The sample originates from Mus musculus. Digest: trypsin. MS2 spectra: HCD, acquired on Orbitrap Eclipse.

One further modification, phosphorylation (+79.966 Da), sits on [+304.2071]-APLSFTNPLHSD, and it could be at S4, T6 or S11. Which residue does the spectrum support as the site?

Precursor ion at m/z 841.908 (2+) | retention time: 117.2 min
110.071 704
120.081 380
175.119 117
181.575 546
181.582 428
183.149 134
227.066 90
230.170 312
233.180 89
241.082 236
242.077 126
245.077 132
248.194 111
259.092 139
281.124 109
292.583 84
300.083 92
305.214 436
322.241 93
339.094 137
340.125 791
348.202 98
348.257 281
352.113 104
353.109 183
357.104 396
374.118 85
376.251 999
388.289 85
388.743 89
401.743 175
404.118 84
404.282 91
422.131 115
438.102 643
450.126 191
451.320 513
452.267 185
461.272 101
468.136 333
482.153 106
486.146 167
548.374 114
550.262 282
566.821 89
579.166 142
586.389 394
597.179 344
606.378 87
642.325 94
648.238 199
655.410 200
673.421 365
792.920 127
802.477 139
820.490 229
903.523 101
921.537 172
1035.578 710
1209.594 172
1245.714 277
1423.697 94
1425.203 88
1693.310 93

The peptide is [+304.2071]-APLSFTNPLHS[+79.9663]D, with the modification on S11. Looking at y3 at 438.102, b7 at 1035.578 and b9 at 1245.714, the match is with S11, not with T6. S11 accounts for y3 at 438.102, b4 at 673.421 and b7 at 1035.578, which S4 cannot do.

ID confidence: near certain
Matched peaks: 110.07 imm H | 120.08 imm F | 305.21 intact tag | 340.13 y3-H3PO4 | 348.20 internal PLH | 348.26 a1 | 376.25 b1 | 438.10 y3 | 550.26 y5-H3PO4 | 586.39 b3 | 648.24 y5 | 655.41 b4-H2O | 673.42 b4 | 792.92 p-H3PO4^2 | 802.48 b5-H2O | 820.49 b5 | 903.52 b6-H2O | 921.54 b6 | 1035.58 b7 | 1209.59 y11-H3PO4 | 1245.71 b9